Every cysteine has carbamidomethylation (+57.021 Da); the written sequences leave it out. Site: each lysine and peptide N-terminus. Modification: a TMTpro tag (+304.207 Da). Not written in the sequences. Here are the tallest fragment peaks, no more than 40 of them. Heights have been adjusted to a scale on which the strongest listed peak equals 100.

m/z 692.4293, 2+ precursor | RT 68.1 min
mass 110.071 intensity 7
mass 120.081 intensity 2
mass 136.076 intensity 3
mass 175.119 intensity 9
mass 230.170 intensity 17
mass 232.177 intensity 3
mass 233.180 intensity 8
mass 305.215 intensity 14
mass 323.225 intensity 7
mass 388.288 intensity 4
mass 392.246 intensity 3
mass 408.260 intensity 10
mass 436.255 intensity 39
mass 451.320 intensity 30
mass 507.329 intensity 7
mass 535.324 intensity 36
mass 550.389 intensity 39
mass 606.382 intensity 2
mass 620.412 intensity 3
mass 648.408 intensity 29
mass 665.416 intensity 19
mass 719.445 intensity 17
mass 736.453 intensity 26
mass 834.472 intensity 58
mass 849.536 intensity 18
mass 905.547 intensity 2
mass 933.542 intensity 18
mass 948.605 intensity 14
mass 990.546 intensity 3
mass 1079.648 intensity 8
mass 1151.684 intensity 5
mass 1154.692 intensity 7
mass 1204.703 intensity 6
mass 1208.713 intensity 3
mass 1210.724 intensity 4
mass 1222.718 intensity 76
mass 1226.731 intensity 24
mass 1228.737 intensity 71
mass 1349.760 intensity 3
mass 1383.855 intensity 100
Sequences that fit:
#1 MVIADVK - 99%
Precursor mass error: -0.9 ppm; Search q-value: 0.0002; Precursor neutral mass: 1382.844 Da; Order not shown by the fragments: none
Ion assignments: 305.215: cleaved tag, 408.260: a1, 436.255: b1, 451.320: y1, 507.329: a2, 535.324: b2, 550.389: y2, 620.412: a3, 648.408: b3, 665.416: y3, 719.445: b4, 736.453: y4, 834.472: b5, 849.536: y5, 905.547: a6, 933.542: b6, 948.605: y6, 1383.855: p

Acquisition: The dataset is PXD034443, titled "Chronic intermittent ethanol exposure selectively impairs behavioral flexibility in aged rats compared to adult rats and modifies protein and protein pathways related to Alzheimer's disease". Sample species: Rattus norvegicus. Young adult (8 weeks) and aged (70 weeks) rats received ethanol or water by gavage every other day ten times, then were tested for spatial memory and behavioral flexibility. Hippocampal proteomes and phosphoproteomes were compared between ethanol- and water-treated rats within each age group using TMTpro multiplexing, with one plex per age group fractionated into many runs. The sample: material: hippocampus; time: young adult (8 weeks old at start); tmt mix: ethanol gavage and water gavage rats; fraction: 10. Enzymatic digestion was performed using trypsin. Mass spectrometer: Q Exactive HF.